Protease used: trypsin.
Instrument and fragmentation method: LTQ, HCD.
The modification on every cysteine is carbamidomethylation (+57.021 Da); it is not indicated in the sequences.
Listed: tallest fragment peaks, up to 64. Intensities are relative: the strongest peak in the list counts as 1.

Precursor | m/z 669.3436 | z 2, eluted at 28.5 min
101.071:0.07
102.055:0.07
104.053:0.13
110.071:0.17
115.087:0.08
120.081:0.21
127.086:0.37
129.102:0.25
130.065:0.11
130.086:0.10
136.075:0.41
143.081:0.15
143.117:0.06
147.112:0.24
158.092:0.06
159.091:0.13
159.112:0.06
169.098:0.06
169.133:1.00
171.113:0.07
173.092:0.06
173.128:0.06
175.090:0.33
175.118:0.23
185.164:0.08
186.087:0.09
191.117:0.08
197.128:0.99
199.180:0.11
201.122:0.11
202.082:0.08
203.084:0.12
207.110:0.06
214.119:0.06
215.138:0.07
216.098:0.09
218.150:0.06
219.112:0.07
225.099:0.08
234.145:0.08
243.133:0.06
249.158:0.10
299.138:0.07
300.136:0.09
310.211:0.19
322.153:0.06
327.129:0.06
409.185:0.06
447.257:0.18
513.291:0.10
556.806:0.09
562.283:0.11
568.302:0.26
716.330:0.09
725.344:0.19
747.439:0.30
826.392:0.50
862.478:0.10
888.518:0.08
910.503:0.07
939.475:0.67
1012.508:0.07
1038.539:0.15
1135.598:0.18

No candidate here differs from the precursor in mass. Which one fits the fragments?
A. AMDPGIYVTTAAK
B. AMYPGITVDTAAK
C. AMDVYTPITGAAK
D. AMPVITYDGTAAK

D - AMPVITYDGTAAK.

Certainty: very high, 99%
Fragment annotation: 147.11 y1 | 218.15 y2 | 447.26 y5 | 562.28 y6 | 725.34 y7 | 826.39 y8 | 939.48 y9 | 1038.54 y10 | 1135.60 y11 | 568.30 y11++ | 203.08 b2 | 300.14 b3 | 129.10 y1-H2O | 130.09 y1-NH3 | 201.12 y2-NH3 | 175.09 a2 | 310.21 int PVI | 104.05 imm(M) | 136.08 imm(Y)